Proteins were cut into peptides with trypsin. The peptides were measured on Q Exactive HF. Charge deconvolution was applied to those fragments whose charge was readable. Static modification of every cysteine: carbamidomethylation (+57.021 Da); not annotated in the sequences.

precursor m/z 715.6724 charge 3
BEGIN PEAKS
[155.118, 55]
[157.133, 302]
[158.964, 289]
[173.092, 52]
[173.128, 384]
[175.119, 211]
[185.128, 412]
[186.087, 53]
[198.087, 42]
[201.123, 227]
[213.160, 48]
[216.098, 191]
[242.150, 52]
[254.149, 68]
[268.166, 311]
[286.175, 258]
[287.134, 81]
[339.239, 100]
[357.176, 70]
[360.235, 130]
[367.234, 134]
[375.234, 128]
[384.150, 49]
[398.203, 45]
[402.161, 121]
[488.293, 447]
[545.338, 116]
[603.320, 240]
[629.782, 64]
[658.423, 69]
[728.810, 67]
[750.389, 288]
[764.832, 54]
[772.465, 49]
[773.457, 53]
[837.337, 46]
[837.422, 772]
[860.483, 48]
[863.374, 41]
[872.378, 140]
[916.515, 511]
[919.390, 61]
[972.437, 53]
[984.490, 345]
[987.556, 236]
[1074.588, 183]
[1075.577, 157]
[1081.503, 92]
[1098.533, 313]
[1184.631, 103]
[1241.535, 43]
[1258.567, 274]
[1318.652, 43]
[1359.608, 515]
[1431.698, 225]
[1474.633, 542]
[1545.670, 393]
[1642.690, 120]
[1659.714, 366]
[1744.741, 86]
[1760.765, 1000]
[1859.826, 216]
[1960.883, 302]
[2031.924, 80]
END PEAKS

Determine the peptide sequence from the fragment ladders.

For the precursor at m/z 715.6724 in charge state 3+, the neutral mass is 2143.995 Da.

y series, read from the C-terminus, beginning at water plus a proton (19.018):
y1 175.119: +156.101 = R
y3 360.235: +185.116 = maybe G + K; order not shown
y4 488.293: +128.058 = Q
y5 603.320: +115.027 = D
y6 750.389: +147.069 = F
y7 837.422: +87.033 = S
y8 984.490: +147.068 = F
y9 1098.533: +114.043 = N
y10 1258.567: +160.034 = C(+57.02)
y11 1359.608: +101.041 = T
y12 1474.633: +115.025 = D
y13 1545.670: +71.037 = A
y14 1659.714: +114.044 = N
y15 1760.765: +101.051 = T
y16 1859.826: +99.061 = V
y17 1960.883: +101.057 = T
y18 2031.924: +71.041 = A
The gap from the last y ion to the whole peptide (MH+) is 113.08, which corresponds to L/I

Reading the b ions from the N-terminus, with a proton (1.007) as the start:
b2 185.128: +184.121 = maybe A + L/I; order not shown
b3 286.175: +101.047 = T

So far the sequence reads LATVTNADTCNFSFDQ(185.116 Da)R, with masses in place of the unread parts. Each L may be isoleucine.

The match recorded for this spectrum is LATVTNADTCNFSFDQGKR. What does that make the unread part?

185.116 = GK (calculated 185.116)
Calculated mass 2143.996 Da; observed 2143.995 Da.

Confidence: confident
Fragment matches: 175.12 y1 | 360.24 y3 | 488.29 y4 | 603.32 y5 | 750.39 y6 | 837.42 y7 | 984.49 y8 | 1098.53 y9 | 1258.57 y10 | 629.78 y10 2+ | 1359.61 y11 | 1474.63 y12 | 1545.67 y13 | 1659.71 y14 | 1760.77 y15 | 1859.83 y16 | 1960.88 y17 | 2031.92 y18 | 185.13 b2 | 286.18 b3 | 1081.50 y9-NH3 | 1241.54 y10-NH3 | 728.81 y12-H2O 2+ | 764.83 y13-NH3 2+ | 1642.69 y14-NH3 | 872.38 y15-NH3 2+ | 972.44 y17-NH3 2+ | 268.17 b3-H2O | 367.23 b4-H2O | 157.13 a2 | 173.09 internal AT | 173.13 internal TV-CO | 186.09 internal NA | 198.09 internal TN-H2O | 201.12 internal TV | 216.10 internal TN | 287.13 internal TNA | 402.16 internal TNAD